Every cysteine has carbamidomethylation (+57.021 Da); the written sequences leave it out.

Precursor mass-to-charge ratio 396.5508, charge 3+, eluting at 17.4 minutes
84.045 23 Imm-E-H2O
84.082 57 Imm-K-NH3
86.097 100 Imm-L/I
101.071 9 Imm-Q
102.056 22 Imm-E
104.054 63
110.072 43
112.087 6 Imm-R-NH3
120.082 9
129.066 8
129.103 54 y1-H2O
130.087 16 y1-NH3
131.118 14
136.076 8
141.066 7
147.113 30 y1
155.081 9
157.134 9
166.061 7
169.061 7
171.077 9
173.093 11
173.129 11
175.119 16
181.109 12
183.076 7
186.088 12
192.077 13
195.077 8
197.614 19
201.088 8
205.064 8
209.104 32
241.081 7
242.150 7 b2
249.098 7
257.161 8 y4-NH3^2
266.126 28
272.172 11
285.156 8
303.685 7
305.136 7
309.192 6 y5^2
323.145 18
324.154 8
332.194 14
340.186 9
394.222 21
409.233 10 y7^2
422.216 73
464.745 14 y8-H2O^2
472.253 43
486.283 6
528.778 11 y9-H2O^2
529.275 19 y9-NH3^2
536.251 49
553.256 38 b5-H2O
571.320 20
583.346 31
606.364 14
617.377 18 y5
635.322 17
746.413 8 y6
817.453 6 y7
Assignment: LQEAESNLRK
P(correct): 99%
Not ruled out: none in contention
Modified residues: none | Calculated mass: 1186.6306 Da | Explained intensity: 38% | Taxon: Homo sapiens | Residues the ladder does not order: L1-Q2, S6-R9

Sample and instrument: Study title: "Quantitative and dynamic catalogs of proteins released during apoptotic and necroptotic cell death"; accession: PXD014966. The specimen is from Homo sapiens. Cleavage enzyme: trypsin. Fragmented by HCD.